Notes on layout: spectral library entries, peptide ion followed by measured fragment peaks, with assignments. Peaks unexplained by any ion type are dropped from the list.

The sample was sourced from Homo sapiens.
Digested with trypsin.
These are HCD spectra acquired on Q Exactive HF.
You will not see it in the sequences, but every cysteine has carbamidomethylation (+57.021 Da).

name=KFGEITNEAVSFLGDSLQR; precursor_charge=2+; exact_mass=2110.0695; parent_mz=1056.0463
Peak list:
175.12	207 y1
503.29	278 y4
675.34	261 y6
935.49	199 y8
1022.53	999 y9
1121.60	585 y10
1192.62	524 y11
1536.76	251 y14
//
Certainty: 99%

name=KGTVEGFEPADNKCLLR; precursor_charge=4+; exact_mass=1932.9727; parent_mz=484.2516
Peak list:
169.10	152 b2-NH3
175.12	363 y1
177.10	178 internal GF-CO
186.12	73 b2
187.07	38 internal EG
205.10	58 internal GF
243.15	58 internal NK
249.12	71 internal FE-CO
271.18	64 y2-NH3
277.12	76 internal FE
284.12	178 internal PAD
288.20	196 y2
358.24	81 a4
362.86	79 y9+++
368.23	60 b4-H2O
386.24	170 b4
393.72	165 y6-NH3++
401.28	192 y3
402.23	146 y6++
459.74	141 y7++
486.75	87 y8-NH3++
495.26	331 y8++
515.28	99 b5
535.28	136 y9-NH3++
543.79	999 y9++
554.29	175 b6-H2O
561.32	551 y4
572.30	497 b6
599.31	261 y10-H2O++
689.41	175 y5
691.38	108 a7
701.36	121 b7-H2O
719.37	512 b7
786.42	91 y6-NH3
803.46	335 y6
848.41	84 b8
901.46	121 y7-NH3
918.48	419 y7
972.50	74 y8-NH3
973.50	76 y8-NH3 13C
989.52	360 y8
1086.57	64 y9
//
Certainty: 99%

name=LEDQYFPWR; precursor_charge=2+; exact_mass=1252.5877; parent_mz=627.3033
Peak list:
101.07	164 imm. Q
102.06	202 imm. E
120.08	752 imm. F
136.08	299 imm. Y
159.09	55 imm. W
175.12	383 y1
215.14	934 a2
243.13	499 b2
244.09	350 internal DQ
284.14	119 internal PW
355.12	95 internal EDQ-H2O
358.16	209 b3
361.20	46 y2
373.13	116 internal EDQ
407.16	106 internal DQY
441.22	289 y3-NH3
458.25	999 y3
605.32	706 y4
768.38	617 y5
879.42	259 y6-NH3
896.44	396 y6
1011.47	639 y7
1140.50	195 y8
//
Certainty: 99%

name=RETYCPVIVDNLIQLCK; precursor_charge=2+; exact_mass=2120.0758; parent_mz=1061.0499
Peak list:
147.11	112 y1
214.16	87 internal IQ-CO
242.15	94 internal IQ
274.12	79 internal LC
289.13	114 y2-H2O
307.14	999 y2
329.14	104 internal VDN
402.18	68 internal QLC
420.23	583 y3
510.26	175 b8++
530.28	242 y4-H2O
531.26	410 y4-NH3
532.26	70 b4-H2O
548.29	586 y4
550.27	99 b4
559.79	89 b9++
617.30	68 b10++
661.37	219 y5
674.32	246 b11++
682.30	83 a5
710.29	436 b5
730.86	602 b12++
878.42	220 a7
888.50	378 y7
906.41	673 b7
991.50	207 a8
1003.52	286 y8
1019.50	739 b8
1052.03	115 precursor-H2O++
1052.54	189 precursor-NH3++
1053.04	275 precursor-NH3++ 13C
1090.58	99 a9
1102.59	108 y9
1118.57	449 b9
1233.59	693 b10
1347.64	438 b11
1432.73	347 a12
1460.72	454 b12
1545.81	418 a13
1573.81	692 b13
1701.86	344 b14
1786.95	94 a15
1787.95	179 a15 13C
1814.93	333 b15
//
Certainty: 99%